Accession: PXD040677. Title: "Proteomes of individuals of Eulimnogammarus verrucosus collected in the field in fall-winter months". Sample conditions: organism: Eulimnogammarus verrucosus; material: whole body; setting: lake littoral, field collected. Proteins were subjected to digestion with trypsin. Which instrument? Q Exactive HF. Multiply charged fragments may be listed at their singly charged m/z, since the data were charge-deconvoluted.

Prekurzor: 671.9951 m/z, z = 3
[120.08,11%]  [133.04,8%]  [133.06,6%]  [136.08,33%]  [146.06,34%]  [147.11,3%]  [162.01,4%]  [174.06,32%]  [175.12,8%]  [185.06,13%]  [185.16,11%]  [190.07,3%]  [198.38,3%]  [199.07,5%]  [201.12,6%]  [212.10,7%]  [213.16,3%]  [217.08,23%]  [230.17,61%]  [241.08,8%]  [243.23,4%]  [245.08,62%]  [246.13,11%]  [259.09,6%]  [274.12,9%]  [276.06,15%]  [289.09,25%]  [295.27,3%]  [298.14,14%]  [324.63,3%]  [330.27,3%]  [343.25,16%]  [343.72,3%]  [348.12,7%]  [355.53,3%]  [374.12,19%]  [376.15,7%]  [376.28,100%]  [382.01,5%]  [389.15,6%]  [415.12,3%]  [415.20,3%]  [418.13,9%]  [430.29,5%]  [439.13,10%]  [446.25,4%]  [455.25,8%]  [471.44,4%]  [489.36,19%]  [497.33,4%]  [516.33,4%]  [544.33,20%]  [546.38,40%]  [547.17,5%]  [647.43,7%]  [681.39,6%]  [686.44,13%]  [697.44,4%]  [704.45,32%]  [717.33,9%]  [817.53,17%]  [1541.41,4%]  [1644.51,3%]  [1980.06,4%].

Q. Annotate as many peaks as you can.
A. 133.04 = C(cam) immonium, 136.08 = Y immonium, 146.06 = a1, 174.06 = b1, 185.16 = internal IV-CO, 213.16 = internal IV, 217.08 = internal DE-CO, 230.17 = whole tag, 241.08 = internal EE-H2O, 245.08 = internal DE, 246.13 = internal C[+57.0215]I-CO, 259.09 = internal EE, 274.12 = internal C[+57.0215]I, 276.06 = internal DC[+57.0215], 289.09 = b2, 343.72 = y5-H2O++, 374.12 = internal DEE, 376.28 = y1, 389.15 = internal DC[+57.0215]I, 418.13 = b3, 439.13 = internal YDC[+57.0215], 489.36 = y2, 546.38 = y3, 547.17 = b4, 647.43 = y4, 686.44 = y5-H2O, 704.45 = y5, 817.53 = y6

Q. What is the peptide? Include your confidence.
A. [+42.0106]-MDEEYDC[+57.0215]IVLGTGLK[+229.1629], probability 0.99

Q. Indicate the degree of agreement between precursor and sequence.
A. That is an error of -0.1 ppm, since the calculated m/z is 671.9952.

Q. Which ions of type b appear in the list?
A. b1, b2, b3 and b4.

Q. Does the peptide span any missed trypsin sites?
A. None present.